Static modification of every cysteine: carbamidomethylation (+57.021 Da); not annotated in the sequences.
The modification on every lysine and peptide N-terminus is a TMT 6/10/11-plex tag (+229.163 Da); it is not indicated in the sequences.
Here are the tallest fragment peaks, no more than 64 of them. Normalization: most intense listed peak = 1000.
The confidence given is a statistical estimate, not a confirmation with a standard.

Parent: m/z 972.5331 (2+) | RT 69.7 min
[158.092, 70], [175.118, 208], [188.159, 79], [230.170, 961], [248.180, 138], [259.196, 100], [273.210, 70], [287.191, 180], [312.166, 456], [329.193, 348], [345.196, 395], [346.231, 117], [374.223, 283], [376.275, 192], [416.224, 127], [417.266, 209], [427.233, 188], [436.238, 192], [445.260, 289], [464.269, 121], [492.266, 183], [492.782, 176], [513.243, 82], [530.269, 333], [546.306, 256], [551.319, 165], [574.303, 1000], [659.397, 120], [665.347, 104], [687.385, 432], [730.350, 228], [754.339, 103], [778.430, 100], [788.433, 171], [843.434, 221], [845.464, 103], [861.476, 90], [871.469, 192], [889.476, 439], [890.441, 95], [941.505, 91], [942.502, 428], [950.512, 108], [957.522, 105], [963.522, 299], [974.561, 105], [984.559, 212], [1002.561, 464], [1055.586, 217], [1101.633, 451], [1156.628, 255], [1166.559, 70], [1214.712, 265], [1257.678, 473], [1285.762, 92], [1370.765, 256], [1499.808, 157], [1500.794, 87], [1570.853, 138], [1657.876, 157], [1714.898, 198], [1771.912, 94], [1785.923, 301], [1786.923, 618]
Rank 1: GSAEITTLVLAENSPGR - 0.99
PTMs: only the fixed ones | Elemental formula: C80[13C]4H143N22[15N]O29 | Cleavages seen: 15 of 16 | Measured neutral mass: 1943.052 Da | Order not fixed by the main ion series: P15-G16
Peaks accounted for: y1 = 175.12; y3 = 329.19; y4 = 416.22; y5 = 530.27; y7 = 730.35; y8 = 843.43; y9 = 942.50; y10 = 1055.59; y11 = 1156.63; y12 = 1257.68; y13 = 1370.77; y14 = 1499.81; y15 = 1570.85; y16 = 1657.88; b1 = 287.19; b2 = 374.22; b3 = 445.26; b4 = 574.30; b5 = 687.39; b6 = 788.43; b7 = 889.48; b8 = 1002.56; b9 = 1101.63; b10 = 1214.71; b11 = 1285.76; y1-NH3 = 158.09; y3-NH3 = 312.17; y5-NH3 = 513.24; b7-H2O = 871.47; b8-H2O = 984.56; a1 = 259.20; a2 = 346.23; a3 = 417.27; a4 = 546.31; a5 = 659.40; prec-H2O²⁺ = 963.52; intact tag = 230.17

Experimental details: The study covers Homo sapiens and Mus musculus. Experimental condition: method: TMT isobaric labelling, high pH reversed-phase fractionation, nanoLC-MS/MS DDA; fraction: fraction 11. Digestion: trypsin. For these spectra the fragmentation method was HCD.